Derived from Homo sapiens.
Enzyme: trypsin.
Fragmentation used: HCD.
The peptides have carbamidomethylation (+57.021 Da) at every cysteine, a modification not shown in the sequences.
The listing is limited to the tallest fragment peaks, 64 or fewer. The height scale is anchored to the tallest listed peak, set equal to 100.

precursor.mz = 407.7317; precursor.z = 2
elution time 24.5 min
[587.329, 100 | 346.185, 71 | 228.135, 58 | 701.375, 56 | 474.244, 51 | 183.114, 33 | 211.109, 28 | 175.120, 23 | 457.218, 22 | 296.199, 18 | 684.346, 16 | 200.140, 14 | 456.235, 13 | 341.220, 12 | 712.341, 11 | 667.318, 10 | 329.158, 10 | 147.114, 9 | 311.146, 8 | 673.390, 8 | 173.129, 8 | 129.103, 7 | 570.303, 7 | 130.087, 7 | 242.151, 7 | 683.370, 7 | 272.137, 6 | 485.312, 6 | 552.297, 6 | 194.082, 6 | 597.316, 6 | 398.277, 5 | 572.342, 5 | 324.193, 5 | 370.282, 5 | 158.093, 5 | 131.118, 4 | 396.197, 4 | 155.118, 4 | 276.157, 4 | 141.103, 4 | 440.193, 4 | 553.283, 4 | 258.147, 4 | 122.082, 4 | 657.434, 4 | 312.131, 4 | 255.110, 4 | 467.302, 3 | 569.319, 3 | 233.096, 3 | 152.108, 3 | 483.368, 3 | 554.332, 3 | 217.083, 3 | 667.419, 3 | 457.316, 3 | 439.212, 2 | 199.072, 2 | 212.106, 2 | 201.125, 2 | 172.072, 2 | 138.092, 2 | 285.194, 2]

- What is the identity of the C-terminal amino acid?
  Arginine (R).

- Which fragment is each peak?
  y1	175.120
y3	346.185
y4	474.244
y5	587.329
y6	701.375
b2	228.135
b3	341.220
y1-17	158.093
y2-17	272.137
y3-17	329.158
y4-18	456.235
y4-17	457.218
y5-17	570.303
y6-17	684.346
b2-17	211.109
b3-17	324.193
a2	200.140
GN internal	172.072
LQ internal	242.151

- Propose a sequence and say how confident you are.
  LNLQGNR
Probability correct: 0.99
Alternative assignments: none close

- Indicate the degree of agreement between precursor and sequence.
  The calculated m/z comes out at 407.7301, for an error of +3.9 ppm.